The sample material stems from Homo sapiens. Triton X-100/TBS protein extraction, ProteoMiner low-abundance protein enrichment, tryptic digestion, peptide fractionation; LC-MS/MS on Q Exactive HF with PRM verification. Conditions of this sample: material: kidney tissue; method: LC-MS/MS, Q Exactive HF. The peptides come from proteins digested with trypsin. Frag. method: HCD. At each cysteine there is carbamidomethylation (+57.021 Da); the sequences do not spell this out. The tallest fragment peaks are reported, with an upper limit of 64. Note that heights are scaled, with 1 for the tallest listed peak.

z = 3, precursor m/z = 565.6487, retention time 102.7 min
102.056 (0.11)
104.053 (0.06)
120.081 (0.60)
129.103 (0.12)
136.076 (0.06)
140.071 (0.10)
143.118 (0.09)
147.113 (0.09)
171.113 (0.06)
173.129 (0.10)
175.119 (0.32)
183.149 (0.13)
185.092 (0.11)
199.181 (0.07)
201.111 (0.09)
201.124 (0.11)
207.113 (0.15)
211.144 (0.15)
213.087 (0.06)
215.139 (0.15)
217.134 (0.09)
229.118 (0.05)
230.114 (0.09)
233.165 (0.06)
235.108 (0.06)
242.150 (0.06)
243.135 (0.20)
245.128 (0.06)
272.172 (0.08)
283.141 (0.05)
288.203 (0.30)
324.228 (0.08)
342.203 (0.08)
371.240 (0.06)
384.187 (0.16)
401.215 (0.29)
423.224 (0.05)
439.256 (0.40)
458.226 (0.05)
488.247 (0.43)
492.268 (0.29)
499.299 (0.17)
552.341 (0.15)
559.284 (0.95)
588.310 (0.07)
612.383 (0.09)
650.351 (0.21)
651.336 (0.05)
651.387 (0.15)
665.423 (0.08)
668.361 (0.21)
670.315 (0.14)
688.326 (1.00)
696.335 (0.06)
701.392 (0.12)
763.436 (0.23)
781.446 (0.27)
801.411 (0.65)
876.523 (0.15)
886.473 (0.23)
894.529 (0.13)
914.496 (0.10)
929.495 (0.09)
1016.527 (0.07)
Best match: QTPLIDLLLEASPER - 99%
Modified residues: none | Calculated monoisotopic mass: 1693.9251 Da | Error: -0.5 ppm | Matched intensity: 66% | Backbone bonds with an ion: 9 of 14 | Species: Homo sapiens | Order taken from the database: Q1-T2, P3-D6, P13-E14
Interpreted peaks:
imm. E: 102.056
y1: 175.119
internal PL-CO: 183.149
internal SP: 185.092
y3++: 201.111
internal ID-CO: 201.124
internal PL: 211.144
b2-NH3: 213.087
internal LE-CO: 215.139
internal ID: 229.118
b2: 230.114
internal LE: 243.135
internal PLI: 324.228
internal LID: 342.203
y3-NH3: 384.187
y3: 401.215
b4-NH3: 423.224
internal PLID: 439.256
y4: 488.247
internal PLIDL: 552.341
y5: 559.284
b6-H2O: 650.351
b6-NH3: 651.336
internal PLIDLL: 665.423
b6: 668.361
y6-H2O: 670.315
y6: 688.326
b7-H2O: 763.436
b7: 781.446
y7: 801.411
b8-H2O: 876.523
b8: 894.529
y8: 914.496